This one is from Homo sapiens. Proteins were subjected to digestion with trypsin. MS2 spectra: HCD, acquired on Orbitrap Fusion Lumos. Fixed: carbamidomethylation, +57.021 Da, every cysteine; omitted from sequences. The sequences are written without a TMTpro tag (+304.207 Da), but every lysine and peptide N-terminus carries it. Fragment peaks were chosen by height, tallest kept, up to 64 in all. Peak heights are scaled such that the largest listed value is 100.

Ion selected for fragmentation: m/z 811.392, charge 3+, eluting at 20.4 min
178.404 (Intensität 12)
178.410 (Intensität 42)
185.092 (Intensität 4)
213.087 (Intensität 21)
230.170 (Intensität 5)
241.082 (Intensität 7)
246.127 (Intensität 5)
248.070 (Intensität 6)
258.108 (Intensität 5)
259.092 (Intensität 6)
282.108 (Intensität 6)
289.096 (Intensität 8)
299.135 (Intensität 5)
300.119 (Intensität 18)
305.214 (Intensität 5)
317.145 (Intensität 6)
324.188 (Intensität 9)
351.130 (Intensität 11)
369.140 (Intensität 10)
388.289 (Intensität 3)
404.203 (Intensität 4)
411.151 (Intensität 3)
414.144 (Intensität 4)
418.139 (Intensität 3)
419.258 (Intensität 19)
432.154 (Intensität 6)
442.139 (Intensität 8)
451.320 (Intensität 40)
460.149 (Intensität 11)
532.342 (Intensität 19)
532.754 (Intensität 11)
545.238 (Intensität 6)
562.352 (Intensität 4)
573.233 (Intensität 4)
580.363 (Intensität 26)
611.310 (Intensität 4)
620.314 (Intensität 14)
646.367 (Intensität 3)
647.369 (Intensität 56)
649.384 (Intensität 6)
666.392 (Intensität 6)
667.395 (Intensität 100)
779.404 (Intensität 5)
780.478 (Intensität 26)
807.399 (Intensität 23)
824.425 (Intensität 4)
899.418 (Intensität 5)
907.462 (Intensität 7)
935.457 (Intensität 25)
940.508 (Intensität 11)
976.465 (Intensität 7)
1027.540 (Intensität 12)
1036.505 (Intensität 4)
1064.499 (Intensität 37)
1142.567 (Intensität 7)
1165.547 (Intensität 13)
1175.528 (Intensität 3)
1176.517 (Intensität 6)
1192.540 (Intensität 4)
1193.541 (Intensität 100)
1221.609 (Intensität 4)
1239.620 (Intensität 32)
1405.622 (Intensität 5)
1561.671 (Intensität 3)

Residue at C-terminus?
It is lysine (K).

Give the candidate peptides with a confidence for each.
NLDCQEEPDSCISEK, probability 0.99

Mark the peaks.
int(PD-CO) 185.092, int(PD) 213.087, int(EE-H2O) 241.082, int(SC) 248.070, int(QE) 258.108, int(EE) 259.092, int(PDS-H2O) 282.108, int(CQ) 289.096, int(PDS) 300.119, intact tag 305.214, int(CQE) 418.139, b1 419.258, y1 451.320, int(PDSC) 460.149, b2 532.342, y2-H2O 562.352, int(PDSCI) 573.233, y2 580.363, y8-H2O 2+ 611.310, y8 2+ 620.314, b3 647.369, y3-H2O 649.384, y3 667.395, a4 779.404, y4 780.478, b4 807.399, a5 907.462, b5 935.457, y5 940.508, y6 1027.540, a6 1036.505, b6 1064.499, y7 1142.567, a7 1165.547, b7-H2O 1175.528, b7-NH3 1176.517, b7 1193.541, y8-H2O 1221.609, y8 1239.620, b9 1405.622

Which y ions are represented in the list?
y1, y2, y3, y4, y5, y6, y7 and y8.

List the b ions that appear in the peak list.
b1, b2, b3, b4, b5, b6, b7 and b9.